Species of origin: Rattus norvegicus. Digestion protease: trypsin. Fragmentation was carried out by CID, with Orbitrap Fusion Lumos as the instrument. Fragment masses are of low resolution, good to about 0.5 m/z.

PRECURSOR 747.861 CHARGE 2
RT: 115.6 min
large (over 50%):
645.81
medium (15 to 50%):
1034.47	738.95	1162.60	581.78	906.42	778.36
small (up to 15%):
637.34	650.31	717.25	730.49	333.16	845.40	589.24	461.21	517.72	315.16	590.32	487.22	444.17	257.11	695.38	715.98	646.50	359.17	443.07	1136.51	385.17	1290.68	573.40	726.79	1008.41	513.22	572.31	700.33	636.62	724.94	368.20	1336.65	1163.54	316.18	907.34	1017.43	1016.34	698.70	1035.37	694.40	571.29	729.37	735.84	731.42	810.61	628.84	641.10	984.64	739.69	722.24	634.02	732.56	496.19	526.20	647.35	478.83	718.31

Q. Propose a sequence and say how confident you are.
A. [TMT6plex]-EQYQQQQQW (near certain)

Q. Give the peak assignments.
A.
- 1034.47: b6
- 738.95: precursor-H2O++
- 1162.60: b7
- 906.42: b5
- 778.36: b4
- 650.31: b3
- 717.25: y5
- 333.16: y2
- 845.40: y6
- 589.24: y4
- 461.21: y3
- 315.16: y2-H2O
- 487.22: b2
- 444.17: y3-NH3
- 359.17: b1
- 1136.51: y8
- 1290.68: b8
- 1008.41: y7
- 572.31: y4-NH3
- 700.33: y5-NH3
- 1163.54: b7 M+1
- 907.34: b5 M+1
- 1017.43: b6-NH3
- 1035.37: b6 M+1
- 571.29: y4-H2O
- 718.31: y5 M+1

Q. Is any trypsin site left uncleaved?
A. No site was missed.

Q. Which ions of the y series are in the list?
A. y2, y3, y4, y5, y6, y7 and y8.

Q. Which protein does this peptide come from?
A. Heterogeneous nuclear ribonucleoprotein D0 (Hnrnpd, Q9JJ54), residues 259 to 267 (other genes whose proteins hold it: 1).